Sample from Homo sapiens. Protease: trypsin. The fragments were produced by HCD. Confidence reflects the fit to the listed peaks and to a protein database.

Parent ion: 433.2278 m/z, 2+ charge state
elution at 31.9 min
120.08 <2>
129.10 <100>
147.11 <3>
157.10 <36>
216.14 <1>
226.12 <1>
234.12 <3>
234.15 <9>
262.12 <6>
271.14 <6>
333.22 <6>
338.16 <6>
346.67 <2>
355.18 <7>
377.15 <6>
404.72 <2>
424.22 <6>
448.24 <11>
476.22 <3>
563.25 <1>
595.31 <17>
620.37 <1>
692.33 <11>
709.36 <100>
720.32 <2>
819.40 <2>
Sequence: GVNFN[+0.9840]VSK (99%)
Monoisotopic mass: 864.4341 Da
Mass error: +8.0 ppm
Matched intensity: 96%
Protein match: Plasma kallikrein (KLKB1, P03952)
Organism: Homo sapiens
Residues the ladder does not order: none
Peak assignments:
120.08 <2> immonium F
129.10 <100> a2
147.11 <3> y1
157.10 <36> b2
216.14 <1> y2-18
226.12 <1> none
234.12 <3> int(NF-28)
234.15 <9> y2
262.12 <6> int(NF)
271.14 <6> b3
333.22 <6> y3
338.16 <6> none
346.67 <2> y6-17^2+
355.18 <7> y6^2+
377.15 <6> int(NFN[+0.9840])
404.72 <2> y7^2+
424.22 <6> precursor-18^2+
448.24 <11> y4
476.22 <3> int(VNFN[+0.9840])
563.25 <1> none
595.31 <17> y5
620.37 <1> none
692.33 <11> y6-17
709.36 <100> y6
720.32 <2> none
819.40 <2> none